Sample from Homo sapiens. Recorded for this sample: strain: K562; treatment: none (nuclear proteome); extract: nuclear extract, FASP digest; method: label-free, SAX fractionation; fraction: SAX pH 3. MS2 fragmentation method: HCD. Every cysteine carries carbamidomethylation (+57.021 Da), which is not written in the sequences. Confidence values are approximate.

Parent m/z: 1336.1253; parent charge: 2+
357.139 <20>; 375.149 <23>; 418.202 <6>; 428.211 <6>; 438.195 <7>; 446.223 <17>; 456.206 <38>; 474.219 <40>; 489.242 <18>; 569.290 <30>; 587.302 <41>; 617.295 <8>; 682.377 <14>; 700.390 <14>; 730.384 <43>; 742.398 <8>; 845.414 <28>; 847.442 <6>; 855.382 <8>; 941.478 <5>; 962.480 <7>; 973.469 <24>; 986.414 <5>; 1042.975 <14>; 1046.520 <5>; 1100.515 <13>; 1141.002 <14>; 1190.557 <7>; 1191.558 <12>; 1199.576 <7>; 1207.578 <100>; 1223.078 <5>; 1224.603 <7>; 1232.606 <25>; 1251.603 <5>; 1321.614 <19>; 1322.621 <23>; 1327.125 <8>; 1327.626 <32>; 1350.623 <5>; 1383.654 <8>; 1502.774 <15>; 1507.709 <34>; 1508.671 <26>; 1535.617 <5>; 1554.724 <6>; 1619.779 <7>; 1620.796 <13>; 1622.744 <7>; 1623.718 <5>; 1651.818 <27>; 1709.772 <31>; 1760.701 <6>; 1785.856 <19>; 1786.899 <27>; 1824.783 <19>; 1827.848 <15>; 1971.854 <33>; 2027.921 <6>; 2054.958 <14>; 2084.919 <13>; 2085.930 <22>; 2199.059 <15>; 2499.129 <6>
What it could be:
1) SADTVIIFDSDWNPHQDLQAQDR (very strong, 99%)
Elemental formula: C115H171N33O41 | Mass error: +1.9 ppm | Intensity explained: 73% | Cleavages seen: 18 of 22 | From protein: SWI/SNF-related matrix-associated actin-dependent regulator of chromatin subfamily A member 4 (SMARCA4, P51532) | Protein positions: 1167-1189 | Taxon: Homo sapiens | Neutral mass: 2670.236 Da
Fragment assignments:
357.139 b4-18
375.149 b4
418.202 y3
428.211 DLQA internal
446.223 a5
456.206 b5-18
474.219 b5
489.242 y4
569.290 b6-18
587.302 b6
617.295 y5
682.377 b7-18
700.390 b7
730.384 y6
845.414 y7
847.442 b8
855.382 y14^2+
962.480 b9
973.469 y8
986.414 y16^2+
1042.975 y17^2+
1190.557 y10-17
1191.558 b21^2+
1199.576 y20^2+
1207.578 y10
1321.614 y11
1322.621 a12
1327.125 p-18^2+
1327.626 p-17^2+
1350.623 b12
1507.709 y12
1622.744 y13
1709.772 y14
1824.783 y15
1971.854 y16
2054.958 b18
2084.919 y17
2085.930 y17 iso1